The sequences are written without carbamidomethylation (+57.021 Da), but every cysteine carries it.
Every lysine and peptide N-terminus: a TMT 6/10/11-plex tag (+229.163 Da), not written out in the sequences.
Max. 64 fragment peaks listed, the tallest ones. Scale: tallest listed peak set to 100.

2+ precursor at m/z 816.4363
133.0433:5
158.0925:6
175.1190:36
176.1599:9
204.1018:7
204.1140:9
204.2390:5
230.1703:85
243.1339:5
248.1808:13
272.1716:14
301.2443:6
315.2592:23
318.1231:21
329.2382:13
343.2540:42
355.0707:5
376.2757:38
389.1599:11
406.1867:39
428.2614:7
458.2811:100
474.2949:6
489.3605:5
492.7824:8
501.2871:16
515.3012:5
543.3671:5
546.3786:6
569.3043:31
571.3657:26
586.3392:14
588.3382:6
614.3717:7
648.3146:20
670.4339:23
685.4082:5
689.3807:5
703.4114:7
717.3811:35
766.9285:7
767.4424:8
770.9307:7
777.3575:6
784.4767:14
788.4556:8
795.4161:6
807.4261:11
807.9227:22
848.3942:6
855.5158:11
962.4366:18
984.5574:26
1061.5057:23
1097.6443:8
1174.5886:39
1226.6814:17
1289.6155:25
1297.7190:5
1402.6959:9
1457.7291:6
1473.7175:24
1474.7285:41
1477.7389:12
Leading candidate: LDIVNAELEACR
Confidence: 99%
Close rivals: -
Modifications: only the fixed ones; Chemical formula: C66[13C]4H119N18[15N]O23S; Monoisotopic mass: 1630.8551 Da; Precursor mass error: +1.8 ppm; Matched intensity: 62%; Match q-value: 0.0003; Order not fixed by the main ion series: none
Fragment annotation: y1 at 175.1190; y3 at 406.1867; y5 at 648.3146; y6 at 777.3575; y7 at 848.3942; y8 at 962.4366; y9 at 1061.5057; y10 at 1174.5886; y11 at 1289.6155; b1 at 343.2540; b2 at 458.2811; b3 at 571.3657; b4 at 670.4339; b5 at 784.4767; b6 at 855.5158; b7 at 984.5574; b8 at 1097.6443; b9 at 1226.6814; b10 at 1297.7190; y1-NH3 at 158.0925; y2-NH3 at 318.1231; y3-NH3 at 389.1599; a1 at 315.2592; a3 at 543.3671; p-H2O++ at 807.4261; p-NH3++ at 807.9227; EL internal at 243.1339; imm. C(cam) at 133.0433; intact tag at 230.1703

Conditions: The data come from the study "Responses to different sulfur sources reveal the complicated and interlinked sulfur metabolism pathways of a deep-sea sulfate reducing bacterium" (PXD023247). Material from Oceanidesulfovibrio marinus was analysed. Sample details: run type: fraction series; strain: CS1; material: cells. Protease used: trypsin. Instrument and fragmentation method: Q Exactive Plus, HCD.